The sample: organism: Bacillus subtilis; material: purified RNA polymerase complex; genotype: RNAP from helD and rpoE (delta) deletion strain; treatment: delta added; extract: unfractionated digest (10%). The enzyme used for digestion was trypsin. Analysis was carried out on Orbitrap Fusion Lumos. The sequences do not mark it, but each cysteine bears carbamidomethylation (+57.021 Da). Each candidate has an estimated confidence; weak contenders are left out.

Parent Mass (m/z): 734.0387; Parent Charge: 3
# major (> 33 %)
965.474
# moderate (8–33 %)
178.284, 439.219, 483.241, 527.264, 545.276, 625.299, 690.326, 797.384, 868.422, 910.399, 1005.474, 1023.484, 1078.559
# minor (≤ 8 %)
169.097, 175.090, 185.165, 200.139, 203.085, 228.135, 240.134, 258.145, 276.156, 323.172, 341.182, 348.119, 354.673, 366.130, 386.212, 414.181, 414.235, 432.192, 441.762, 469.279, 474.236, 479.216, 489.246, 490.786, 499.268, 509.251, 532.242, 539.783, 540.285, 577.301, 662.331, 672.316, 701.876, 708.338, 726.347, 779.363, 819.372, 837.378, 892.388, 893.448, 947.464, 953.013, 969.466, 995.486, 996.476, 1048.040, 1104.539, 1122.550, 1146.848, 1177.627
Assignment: MAGTALYSDIVLPAATWYEK
How sure: 99%
Other contenders: none in contention
Modifications: none
Elemental formula: C102H154N22O30S
Calculated mass: 2199.0922 Da
Precursor error: +0.9 ppm
Intensity explained: 78%
Bond coverage: 14 of 19
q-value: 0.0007
Residues whose order the peaks leave open: M1-A2, G3-A5, S8-D9, E19-K20
Peak labels:
* 276.156 = y2
* 439.219 = y3
* 625.299 = y4
* 726.347 = y5
* 797.384 = y6
* 868.422 = y7
* 965.474 = y8
* 483.241 = y8^2
* 1078.559 = y9
* 539.783 = y9^2
* 1177.627 = y10
* 203.085 = b2
* 432.192 = b5
* 545.276 = b6
* 708.338 = b7
* 910.399 = b9
* 1023.484 = b10
* 1122.550 = b11
* 258.145 = y2-18
* 354.673 = y5-18^2
* 947.464 = y8-18
* 474.236 = y8-18^2
* 414.181 = b5-18
* 527.264 = b6-18
* 690.326 = b7-18
* 892.388 = b9-18
* 1005.474 = b10-18
* 1104.539 = b11-18
* 175.090 = a2
* 995.486 = a10
* 169.097 = PA internal
* 240.134 = PAA internal
* 341.182 = PAAT internal
* 348.119 = YSD-18 internal
* 366.130 = YSD internal
* 479.216 = LYSD internal